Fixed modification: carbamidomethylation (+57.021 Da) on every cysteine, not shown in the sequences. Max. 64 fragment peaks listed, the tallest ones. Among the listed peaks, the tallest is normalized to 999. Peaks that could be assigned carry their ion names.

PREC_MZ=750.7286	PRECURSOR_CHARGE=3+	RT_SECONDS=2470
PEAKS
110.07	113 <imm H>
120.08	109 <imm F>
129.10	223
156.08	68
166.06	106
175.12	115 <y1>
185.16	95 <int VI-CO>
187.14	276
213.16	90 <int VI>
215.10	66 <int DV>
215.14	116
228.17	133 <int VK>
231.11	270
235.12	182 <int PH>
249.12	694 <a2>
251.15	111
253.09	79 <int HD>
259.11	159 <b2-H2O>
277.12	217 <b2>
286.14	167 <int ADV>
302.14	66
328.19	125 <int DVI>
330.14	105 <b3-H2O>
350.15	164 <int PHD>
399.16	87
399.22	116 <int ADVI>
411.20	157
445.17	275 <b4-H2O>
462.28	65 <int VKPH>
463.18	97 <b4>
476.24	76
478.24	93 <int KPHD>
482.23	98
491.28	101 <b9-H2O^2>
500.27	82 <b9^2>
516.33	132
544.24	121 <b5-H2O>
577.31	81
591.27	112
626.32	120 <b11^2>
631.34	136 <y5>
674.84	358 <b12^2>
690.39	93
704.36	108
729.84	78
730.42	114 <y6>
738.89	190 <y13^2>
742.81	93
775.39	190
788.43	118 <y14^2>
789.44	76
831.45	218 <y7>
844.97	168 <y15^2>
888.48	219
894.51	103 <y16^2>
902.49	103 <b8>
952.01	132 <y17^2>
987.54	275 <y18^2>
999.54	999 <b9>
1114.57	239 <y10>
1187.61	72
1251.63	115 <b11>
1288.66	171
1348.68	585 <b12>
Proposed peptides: {"EFADVIVKPHDPATVDEVLR": "secure, 99%"}
Formula: C101H160N26O32
Cleavages seen: 15 of 19
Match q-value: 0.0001
Species: Bos taurus
Residues the ladder does not order: E1-F2, D16-L19

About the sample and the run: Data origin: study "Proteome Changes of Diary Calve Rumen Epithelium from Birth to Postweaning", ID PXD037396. The sample is from Bos taurus. Experimental condition: strain: Holstein; material: rumen epithelium. Proteolytic enzyme: trypsin. Setup: Q Exactive HF, HCD.